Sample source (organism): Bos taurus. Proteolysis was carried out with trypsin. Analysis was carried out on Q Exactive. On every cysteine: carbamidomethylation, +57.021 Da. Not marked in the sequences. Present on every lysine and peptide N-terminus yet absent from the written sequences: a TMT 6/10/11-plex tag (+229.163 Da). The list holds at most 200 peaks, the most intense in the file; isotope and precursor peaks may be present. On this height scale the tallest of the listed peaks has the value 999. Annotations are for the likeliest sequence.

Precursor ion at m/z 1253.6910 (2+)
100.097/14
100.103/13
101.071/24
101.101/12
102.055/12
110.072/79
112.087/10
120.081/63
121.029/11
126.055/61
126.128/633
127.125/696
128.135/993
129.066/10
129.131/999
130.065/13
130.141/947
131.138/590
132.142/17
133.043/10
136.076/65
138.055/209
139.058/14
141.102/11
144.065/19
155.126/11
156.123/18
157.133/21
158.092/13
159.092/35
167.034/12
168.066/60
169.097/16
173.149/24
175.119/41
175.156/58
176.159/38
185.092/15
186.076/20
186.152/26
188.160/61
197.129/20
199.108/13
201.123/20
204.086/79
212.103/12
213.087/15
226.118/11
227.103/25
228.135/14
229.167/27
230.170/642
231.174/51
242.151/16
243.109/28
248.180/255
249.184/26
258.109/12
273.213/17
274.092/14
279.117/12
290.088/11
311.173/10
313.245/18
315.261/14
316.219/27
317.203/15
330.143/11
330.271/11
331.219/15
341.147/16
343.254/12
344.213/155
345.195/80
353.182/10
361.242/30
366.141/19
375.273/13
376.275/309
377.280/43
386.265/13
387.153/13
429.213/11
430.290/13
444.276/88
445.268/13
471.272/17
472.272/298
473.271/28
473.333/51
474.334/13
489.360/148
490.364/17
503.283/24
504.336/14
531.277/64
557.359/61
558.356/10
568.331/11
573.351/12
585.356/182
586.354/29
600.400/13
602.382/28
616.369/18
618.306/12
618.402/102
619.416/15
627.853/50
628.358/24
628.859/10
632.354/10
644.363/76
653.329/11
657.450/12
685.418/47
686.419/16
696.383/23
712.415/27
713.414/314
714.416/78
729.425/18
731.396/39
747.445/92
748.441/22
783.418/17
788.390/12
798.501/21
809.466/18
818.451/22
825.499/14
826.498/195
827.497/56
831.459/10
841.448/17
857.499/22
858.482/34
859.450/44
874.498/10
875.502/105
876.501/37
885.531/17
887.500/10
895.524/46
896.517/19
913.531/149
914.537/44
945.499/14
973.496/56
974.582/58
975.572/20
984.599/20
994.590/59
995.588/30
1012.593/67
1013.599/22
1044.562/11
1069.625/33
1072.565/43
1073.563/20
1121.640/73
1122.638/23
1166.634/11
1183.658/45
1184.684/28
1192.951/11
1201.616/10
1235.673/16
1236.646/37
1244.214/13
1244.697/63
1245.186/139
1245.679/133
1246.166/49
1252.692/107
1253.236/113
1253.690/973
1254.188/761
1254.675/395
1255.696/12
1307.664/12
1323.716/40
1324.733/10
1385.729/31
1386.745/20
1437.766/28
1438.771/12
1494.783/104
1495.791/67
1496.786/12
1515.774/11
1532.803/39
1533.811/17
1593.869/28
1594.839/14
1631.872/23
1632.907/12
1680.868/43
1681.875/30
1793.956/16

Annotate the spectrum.
101.071 is imm. Q, 102.055 is imm. E, 120.081 is imm. F, 126.128 is tag reporter, 127.125 is tag reporter, 128.135 is tag reporter, 129.131 is tag reporter, 130.141 is tag reporter, 131.138 is tag reporter, 132.142 is tag reporter iso1, 201.123 is int LS, 228.135 is int VQ, 230.170 is tag ion, 231.174 is tag ion iso1, 242.151 is int QL, 243.109 is int GNA, 258.109 is int QE, 279.117 is int MF, 316.219 is a(1), 344.213 is b(1), 376.275 is y(1), 377.280 is y(1) iso1, 387.153 is int QEE, 444.276 is a(2), 472.272 is b(2), 473.271 is b(2) iso1, 489.360 is y(2), 490.364 is y(2) iso1, 557.359 is a(3), 568.331 is b(3)-NH3, 585.356 is b(3), 586.354 is b(3) iso1, 618.402 is y(3), 685.418 is a(4), 686.419 is a(4) iso1, 696.383 is b(4)-NH3, 713.414 is b(4), 714.416 is b(4) iso1, 747.445 is y(4), 798.501 is a(5), 809.466 is b(5)-NH3, 826.498 is b(5), 827.497 is b(5) iso1, 857.499 is y(5)-H2O, 858.482 is y(5)-NH3, 875.502 is y(5), 876.501 is y(5) iso1, 885.531 is a(6), 895.524 is b(6)-H2O, 913.531 is b(6), 914.537 is b(6) iso1, 984.599 is a(7), 994.590 is b(7)-H2O, 995.588 is b(7)-H2O iso1, 1012.593 is b(7), 1013.599 is b(7) iso1, 1069.625 is b(8), 1121.640 is y(7), 1122.638 is y(7) iso1, 1166.634 is b(9)-NH3, 1183.658 is b(9), 1245.186 is parent-NH3²⁺, 1245.679 is parent-NH3²⁺ iso1, 1253.690 is parent²⁺, 1254.188 is parent²⁺ iso1, 1323.716 is y(9), 1385.729 is b(11), 1386.745 is b(11) iso1, 1437.766 is y(10), 1438.771 is y(10) iso1, 1494.783 is y(11), 1495.791 is y(11) iso1, 1496.786 is y(11) iso2, 1515.774 is b(12)-NH3, 1532.803 is b(12), 1533.811 is b(12) iso1, 1631.872 is b(13), 1680.868 is y(13), 1681.875 is y(13) iso1, 1793.956 is y(14)

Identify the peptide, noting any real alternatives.
NQLQLSVGNAMFVQEELK
Confidence: 0.99

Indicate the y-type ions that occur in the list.
y1, y2, y3, y4, y5, y7, y9, y10, y11, y13 and y14.

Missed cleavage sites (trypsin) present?
None.

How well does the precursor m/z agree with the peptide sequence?
The expected m/z is 1253.6906, making the error +0.3 ppm.